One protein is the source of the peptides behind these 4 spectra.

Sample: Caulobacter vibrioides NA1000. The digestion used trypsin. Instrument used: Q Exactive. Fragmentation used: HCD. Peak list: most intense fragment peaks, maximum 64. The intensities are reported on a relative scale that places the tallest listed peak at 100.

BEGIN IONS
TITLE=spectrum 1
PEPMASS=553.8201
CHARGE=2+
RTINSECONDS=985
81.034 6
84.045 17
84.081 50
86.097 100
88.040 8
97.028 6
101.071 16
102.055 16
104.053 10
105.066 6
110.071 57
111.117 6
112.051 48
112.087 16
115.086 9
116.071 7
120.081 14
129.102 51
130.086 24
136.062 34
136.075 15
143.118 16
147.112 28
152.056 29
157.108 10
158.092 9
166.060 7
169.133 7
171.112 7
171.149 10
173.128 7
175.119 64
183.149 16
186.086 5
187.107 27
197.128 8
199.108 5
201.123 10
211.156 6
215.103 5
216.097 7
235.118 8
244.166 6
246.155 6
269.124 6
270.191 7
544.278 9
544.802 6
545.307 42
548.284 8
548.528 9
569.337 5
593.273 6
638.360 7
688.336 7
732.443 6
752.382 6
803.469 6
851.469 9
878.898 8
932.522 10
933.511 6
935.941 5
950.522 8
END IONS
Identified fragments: imm L/I = 86.097; y1 = 175.119; precursor-17^2 = 545.307; imm E-18 = 84.045; imm E = 102.055; imm R-17 = 112.087; imm Y = 136.075; b8 = 932.522; y1-18 = 157.108; y7 = 851.469; y1-17 = 158.092; y8 = 950.522; y6 = 752.382; b7 = 803.469; y8-17 = 933.511; b6 = 732.443
Interpretation: RVVYLTAER
Est. probability: 99%
Other contenders: none

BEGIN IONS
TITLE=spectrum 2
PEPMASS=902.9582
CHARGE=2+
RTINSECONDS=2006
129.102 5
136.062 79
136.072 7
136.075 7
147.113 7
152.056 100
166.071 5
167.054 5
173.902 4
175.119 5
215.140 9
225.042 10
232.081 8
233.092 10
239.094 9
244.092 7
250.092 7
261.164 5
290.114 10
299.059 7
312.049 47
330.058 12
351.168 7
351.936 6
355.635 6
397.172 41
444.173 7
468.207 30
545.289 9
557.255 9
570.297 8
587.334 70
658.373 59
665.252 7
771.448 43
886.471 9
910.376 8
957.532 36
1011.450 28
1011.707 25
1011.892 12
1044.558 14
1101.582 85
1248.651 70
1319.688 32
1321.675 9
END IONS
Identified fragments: y10 = 1101.582; y11 = 1248.651; y5 = 587.334; y6 = 658.373; y7 = 771.448; b4-18 = 397.172; y8 = 957.532; y12 = 1319.688; b5-18 = 468.207; y9 = 1044.558; b6 = 557.255; a2 = 215.140; y5-17 = 570.297; int(GDA) = 244.092; y1 = 175.119
Interpretation: ELGDAAFGSWIAPAMLR
Est. probability: 99%
Other contenders: none

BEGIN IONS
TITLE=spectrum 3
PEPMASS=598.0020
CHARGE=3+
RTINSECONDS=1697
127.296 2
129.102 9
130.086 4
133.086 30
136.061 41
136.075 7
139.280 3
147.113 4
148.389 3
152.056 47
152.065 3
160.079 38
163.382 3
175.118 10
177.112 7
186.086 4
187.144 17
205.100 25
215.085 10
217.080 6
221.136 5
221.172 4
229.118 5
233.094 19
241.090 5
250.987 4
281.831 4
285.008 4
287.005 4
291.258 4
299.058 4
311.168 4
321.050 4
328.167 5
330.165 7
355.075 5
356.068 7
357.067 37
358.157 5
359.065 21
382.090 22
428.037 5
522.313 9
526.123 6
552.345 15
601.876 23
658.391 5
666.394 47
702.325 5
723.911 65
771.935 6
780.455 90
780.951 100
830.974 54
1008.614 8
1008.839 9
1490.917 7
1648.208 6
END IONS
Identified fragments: y13^2 iso1 = 780.951; y13^2 = 780.455; y12^2 = 723.911; y14^2 = 830.974; y11^2 = 666.394; a2 = 205.100; y10^2 = 601.876; b2 = 233.094; y9^2 = 552.345; b2-18 = 215.085; y1 = 175.118; y4 = 522.313; int(TLD) = 330.165; y13-17^2 = 771.935; int(LDE) = 358.157; int(LD) = 229.118; b3-18 = 328.167
Interpretation: MTLDEVQAILRPHLR
Est. probability: 99%
Other contenders: none

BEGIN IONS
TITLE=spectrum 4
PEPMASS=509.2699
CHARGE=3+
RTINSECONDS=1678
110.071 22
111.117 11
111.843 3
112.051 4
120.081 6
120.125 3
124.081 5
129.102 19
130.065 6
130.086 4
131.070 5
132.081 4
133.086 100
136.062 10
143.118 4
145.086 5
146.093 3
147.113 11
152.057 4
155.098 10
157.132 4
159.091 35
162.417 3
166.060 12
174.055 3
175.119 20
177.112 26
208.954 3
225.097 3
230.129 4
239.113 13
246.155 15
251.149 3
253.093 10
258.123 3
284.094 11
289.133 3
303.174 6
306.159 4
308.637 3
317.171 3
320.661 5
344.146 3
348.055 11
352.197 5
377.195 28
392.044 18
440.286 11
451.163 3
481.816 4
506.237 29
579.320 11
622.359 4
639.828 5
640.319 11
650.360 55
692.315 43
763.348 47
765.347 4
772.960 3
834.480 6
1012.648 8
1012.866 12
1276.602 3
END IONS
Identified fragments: b6 = 650.360; y6 = 763.348; y5 = 692.315; imm W = 159.091; y4 = 506.237; y3 = 377.195; imm H = 110.071; y1 = 175.119; b2 = 239.113; b5 = 579.320; b8 = 834.480; b3 = 352.197; y2 = 306.159; int(AW-28) = 230.129; int(AW) = 258.123; b6-17^2 = 317.171; y2-17 = 289.133; int(HL) = 251.149
Interpretation: THLLNALAWEAMR
Est. probability: 99%
Other contenders: none

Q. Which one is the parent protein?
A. Chromosomal replication initiator protein DnaA (dnaA, B8GWW5).

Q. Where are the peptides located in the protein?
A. ELGDAAFGSWIAPAMLR (37-53), THLLNALAWEAMR (196-208), RVVYLTAER (214-222), MTLDEVQAILRPHLR (377-391).

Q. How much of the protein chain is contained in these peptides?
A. 54 of 490 residues; coverage 11%.